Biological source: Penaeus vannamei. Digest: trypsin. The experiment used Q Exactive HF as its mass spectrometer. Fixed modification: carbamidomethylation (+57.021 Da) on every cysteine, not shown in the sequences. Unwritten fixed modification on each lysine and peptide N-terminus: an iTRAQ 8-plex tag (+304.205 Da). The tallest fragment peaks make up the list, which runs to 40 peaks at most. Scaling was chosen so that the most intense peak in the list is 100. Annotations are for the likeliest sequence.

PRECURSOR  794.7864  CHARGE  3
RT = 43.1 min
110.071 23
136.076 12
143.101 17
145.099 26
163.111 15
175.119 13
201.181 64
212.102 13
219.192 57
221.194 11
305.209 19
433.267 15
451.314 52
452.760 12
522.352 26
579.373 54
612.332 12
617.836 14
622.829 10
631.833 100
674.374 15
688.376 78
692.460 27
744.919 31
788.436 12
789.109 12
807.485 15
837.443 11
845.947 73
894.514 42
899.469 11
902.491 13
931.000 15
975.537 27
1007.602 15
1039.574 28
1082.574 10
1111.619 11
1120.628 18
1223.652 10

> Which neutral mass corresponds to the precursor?
2381.337 Da; that is (m/z − 1.00728) times 3.

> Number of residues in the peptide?
16 residues.

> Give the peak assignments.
{"631.833": "b8^2+", "688.376": "b9^2+", "845.947": "b12^2+", "579.373": "y3", "451.314": "y1", "894.514": "y6", "744.919": "b10^2+", "692.460": "y4", "975.537": "y15^2+", "522.352": "y2", "807.485": "y5", "931.000": "b14^2+", "433.267": "b1", "1007.602": "y7", "902.491": "b13^2+", "452.760": "b5^2+", "788.436": "b11^2+", "789.109": "parent-17^3+", "837.443": "b12-17^2+", "622.829": "b8-18^2+"}

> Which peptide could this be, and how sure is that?
#1 QSIRDETQIISDLGAK, 0.99

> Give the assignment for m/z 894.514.
The ion y6 accounts for m/z 894.514: the last 6 residues (SDLGAK), charge 1+.